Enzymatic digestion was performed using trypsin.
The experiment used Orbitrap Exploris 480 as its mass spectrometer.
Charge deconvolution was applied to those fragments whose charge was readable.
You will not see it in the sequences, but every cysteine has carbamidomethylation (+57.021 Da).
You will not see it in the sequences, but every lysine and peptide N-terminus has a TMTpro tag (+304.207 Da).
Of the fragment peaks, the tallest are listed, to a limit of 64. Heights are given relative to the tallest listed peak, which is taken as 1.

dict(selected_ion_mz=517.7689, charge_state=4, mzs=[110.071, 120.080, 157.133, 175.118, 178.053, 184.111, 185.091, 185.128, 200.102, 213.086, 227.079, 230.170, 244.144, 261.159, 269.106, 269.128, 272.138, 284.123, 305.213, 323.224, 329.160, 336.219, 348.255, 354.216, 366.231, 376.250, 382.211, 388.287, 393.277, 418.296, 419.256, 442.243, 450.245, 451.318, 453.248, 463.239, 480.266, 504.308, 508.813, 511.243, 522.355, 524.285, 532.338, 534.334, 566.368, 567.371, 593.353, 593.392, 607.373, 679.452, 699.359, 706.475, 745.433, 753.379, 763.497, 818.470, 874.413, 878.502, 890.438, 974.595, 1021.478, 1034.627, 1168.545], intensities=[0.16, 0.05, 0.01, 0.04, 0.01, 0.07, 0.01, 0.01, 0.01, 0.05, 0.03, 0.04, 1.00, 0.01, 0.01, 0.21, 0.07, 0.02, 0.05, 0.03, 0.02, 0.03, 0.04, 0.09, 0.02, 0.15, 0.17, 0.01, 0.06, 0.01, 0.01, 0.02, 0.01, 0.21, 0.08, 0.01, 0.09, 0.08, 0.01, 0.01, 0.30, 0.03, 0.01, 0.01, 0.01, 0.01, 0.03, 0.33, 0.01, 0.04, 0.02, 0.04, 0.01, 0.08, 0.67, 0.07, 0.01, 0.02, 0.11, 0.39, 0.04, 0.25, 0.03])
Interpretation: AQPDALFMHCLPAHR
Match confidence: 99%
Runners-up: none
Molecular formula: C85[13C]7H143N25[15N]2O23S2
Monoisotopic mass: 2067.0467 Da
Mass error: -0.1 ppm
Share of listed intensity explained: 18%
Cleavages seen: 9 of 14
Neutral mass: 2067.046 Da
Order not fixed by the main ion series: P3-L6, P12-H14
What each peak is:
* 110.071 = Imm-H
* 120.080 = Imm-F
* 175.118 = y1
* 305.213 = whole tag
* 348.255 = a1
* 376.250 = b1
* 463.239 = y4-NH3
* 480.266 = y4
* 504.308 = b2
* 511.243 = y8^2
* 593.353 = y5
* 699.359 = b4-NH3
* 753.379 = y6
* 890.438 = y7
* 1021.478 = y8
* 1168.545 = y9